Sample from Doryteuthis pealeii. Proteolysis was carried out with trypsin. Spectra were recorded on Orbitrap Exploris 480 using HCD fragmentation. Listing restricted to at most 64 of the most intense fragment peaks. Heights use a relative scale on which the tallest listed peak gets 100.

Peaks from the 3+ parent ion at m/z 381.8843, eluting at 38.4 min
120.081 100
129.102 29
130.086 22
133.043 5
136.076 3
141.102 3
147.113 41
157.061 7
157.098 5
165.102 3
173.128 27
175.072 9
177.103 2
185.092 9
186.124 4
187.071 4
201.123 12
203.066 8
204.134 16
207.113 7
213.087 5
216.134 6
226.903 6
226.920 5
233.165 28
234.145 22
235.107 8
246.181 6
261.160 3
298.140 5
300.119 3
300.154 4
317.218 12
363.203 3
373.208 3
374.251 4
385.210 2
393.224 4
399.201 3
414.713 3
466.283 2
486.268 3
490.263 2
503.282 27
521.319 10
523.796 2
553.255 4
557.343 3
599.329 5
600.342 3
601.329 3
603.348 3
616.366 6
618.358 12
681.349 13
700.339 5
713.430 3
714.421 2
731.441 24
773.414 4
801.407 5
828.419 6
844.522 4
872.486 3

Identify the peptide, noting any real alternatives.
#1 PDSILSREVK	0.99

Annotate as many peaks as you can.
* 129.102 = y1-H2O
* 130.086 = y1-NH3
* 147.113 = y1
* 185.092 = a2
* 213.087 = b2
* 246.181 = y2
* 300.119 = b3
* 385.210 = b7++
* 466.283 = y8++
* 486.268 = LSRE internal
* 490.263 = b9-H2O++
* 523.796 = y9++
* 600.342 = y5-H2O
* 601.329 = y5-NH3
* 618.358 = y5
* 713.430 = y6-H2O
* 714.421 = y6-NH3
* 731.441 = y6
* 844.522 = y7